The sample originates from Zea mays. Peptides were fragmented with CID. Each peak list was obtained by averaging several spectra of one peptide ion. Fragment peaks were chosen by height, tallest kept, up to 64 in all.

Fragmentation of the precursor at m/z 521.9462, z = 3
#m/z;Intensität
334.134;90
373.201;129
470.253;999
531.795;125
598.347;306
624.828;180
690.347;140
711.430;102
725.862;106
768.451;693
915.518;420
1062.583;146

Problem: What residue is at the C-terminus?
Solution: K = lysine.

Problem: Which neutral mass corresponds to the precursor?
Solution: 1562.817 Da, calculated as (m/z − 1.00728) × 3.

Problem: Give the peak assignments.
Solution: 373.201 (y3 +PEK), 470.253 (y4 +P), 598.347 (y5 +K), 711.430 (y6 +I), 768.451 (y7 +G), 915.518 (y8 +F), 1062.583 (y9 +F), 531.795 (y9 2+), 624.828 (y11 2+ +GE), 690.347 (y12 2+ +M), 725.862 (y13 2+ +A), 334.134 (int GEF)

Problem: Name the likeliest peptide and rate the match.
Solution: {"LAMGEFFGIKPPEK": "high, 99%"}

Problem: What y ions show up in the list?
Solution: y3, y4, y5, y6, y7, y8, y9, y11, y12 and y13.